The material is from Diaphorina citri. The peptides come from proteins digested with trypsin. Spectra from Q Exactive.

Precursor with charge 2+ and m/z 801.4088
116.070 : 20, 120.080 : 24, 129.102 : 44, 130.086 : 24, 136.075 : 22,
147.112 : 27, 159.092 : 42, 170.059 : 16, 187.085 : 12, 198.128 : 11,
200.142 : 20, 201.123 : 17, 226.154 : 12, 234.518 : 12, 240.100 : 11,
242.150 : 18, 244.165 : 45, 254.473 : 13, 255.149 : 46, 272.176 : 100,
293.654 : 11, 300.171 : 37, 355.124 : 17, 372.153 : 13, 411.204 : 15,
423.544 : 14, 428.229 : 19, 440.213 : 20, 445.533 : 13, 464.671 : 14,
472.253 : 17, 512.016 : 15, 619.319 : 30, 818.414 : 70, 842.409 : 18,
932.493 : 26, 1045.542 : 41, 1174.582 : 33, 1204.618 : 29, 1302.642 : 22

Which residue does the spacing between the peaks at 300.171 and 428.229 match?
The residue matching the gap of 128.058 is glutamine (Q), residue mass 128.059.

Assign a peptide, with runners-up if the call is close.
WIQENIAQFGGNPK
Posterior probability: 0.99

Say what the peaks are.
| m/z | ion |
|---|---|
| 272.176 | a2 |
| 818.414 | y8 |
| 244.165 | y2 |
| 129.102 | y1-18 |
| 159.092 | imm. W |
| 1045.542 | y10 |
| 300.171 | b2 |
| 1174.582 | y11 |
| 619.319 | y6 |
| 147.112 | y1 |
| 120.080 | imm. F |
| 130.086 | y1-17 |
| 1302.642 | y12 |
| 428.229 | b3 |
| 242.150 | internal IQ |
| 472.253 | y5 |
| 411.204 | b3-17 |
| 372.153 | internal QEN |
| 226.154 | y2-18 |

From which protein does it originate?
Carboxylic ester hydrolase (A0A0A0WDA2), residues 195 to 208 (shared; other genes: 2).

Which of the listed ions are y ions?
y1, y2, y5, y6, y8, y10, y11 and y12.

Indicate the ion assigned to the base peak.
Identity of m/z 272.176: a2 - the first 2 residues (WI), charge 1+, minus CO.

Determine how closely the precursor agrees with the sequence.
The mass error is +2.0 ppm, as the calculated m/z is 801.4072.